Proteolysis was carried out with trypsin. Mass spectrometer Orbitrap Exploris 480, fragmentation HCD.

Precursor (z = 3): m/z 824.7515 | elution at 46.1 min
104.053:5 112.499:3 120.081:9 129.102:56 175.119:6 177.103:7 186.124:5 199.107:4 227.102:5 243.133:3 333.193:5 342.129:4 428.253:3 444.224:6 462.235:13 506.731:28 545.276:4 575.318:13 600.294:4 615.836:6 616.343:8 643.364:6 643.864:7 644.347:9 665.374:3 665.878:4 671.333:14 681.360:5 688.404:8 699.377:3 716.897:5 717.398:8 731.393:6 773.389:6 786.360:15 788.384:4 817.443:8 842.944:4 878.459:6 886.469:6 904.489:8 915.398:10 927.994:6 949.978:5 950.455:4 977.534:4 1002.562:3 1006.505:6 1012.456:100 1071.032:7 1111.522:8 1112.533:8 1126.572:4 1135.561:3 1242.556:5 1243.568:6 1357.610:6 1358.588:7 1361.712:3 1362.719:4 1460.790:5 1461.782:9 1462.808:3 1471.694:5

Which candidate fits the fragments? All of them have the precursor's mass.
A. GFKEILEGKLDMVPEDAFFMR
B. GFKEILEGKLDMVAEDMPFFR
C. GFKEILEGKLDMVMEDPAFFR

Answer: A (GFKEILEGKLDMVPEDAFFMR).

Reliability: 99%
Annotation: 104.053 [imm. M], 120.081 [imm. F], 175.119 [y1], 177.103 [a2], 186.124 [GK internal], 199.107 [PE-CO internal], 227.102 [PE internal], 243.133 [EI internal], 333.193 [b3], 342.129 [PED internal], 428.253 [LEGK internal], 444.224 [b4-H2O], 462.235 [b4], 506.731 [y8²⁺], 575.318 [b5], 600.294 [y4], 615.836 [b11²⁺], 616.343 [b11²⁺ 13C], 671.333 [y5], 681.360 [b12²⁺], 688.404 [b6], 786.360 [y6], 817.443 [b7], 915.398 [y7], 1002.562 [b9], 1012.456 [y8], 1111.522 [y9], 1112.533 [y9 13C], 1242.556 [y10], 1243.568 [y10 13C], 1361.712 [b12], 1362.719 [b12 13C], 1460.790 [b13], 1461.782 [b13 13C]